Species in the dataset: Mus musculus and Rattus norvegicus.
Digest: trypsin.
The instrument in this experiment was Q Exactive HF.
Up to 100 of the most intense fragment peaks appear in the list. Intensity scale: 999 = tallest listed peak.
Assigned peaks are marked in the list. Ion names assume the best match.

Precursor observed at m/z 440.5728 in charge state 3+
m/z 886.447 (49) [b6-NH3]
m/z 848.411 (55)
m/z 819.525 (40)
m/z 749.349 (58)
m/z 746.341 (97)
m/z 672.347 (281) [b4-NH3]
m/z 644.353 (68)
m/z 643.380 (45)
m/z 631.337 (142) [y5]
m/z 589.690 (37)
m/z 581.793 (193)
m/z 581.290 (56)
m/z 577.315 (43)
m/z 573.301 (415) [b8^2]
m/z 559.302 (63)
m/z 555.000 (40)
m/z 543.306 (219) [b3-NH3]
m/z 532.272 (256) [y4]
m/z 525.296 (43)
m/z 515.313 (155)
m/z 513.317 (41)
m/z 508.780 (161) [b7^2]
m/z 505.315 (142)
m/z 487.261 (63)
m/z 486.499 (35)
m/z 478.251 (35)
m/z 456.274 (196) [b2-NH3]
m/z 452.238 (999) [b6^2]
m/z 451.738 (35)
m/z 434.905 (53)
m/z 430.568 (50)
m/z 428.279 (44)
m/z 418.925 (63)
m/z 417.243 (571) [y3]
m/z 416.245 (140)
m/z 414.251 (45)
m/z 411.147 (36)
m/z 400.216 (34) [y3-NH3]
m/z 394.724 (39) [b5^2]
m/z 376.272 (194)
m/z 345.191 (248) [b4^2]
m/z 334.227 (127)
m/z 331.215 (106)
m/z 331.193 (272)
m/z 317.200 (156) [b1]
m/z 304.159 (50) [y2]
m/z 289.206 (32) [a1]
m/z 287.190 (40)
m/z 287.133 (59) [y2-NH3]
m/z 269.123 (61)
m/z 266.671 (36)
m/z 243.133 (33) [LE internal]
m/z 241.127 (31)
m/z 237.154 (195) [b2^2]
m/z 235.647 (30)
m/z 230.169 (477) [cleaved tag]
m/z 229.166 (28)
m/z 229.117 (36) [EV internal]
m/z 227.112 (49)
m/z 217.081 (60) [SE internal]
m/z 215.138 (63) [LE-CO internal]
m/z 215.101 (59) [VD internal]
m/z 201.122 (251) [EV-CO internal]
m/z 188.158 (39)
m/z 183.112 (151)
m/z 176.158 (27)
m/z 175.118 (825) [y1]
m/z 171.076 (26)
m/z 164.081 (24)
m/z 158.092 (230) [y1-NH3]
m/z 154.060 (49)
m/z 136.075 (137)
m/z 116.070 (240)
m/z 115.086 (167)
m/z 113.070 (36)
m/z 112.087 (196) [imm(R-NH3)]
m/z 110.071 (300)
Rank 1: (tmt)-SRSEVDLER, probability 99%
Formula: C51[13C]4H95N16[15N]O20
Calculated mass: 1318.7044 Da
Explained intensity: 62%
Backbone bonds with an ion: 7 of 8
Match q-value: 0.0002
Observed mass: 1318.697 Da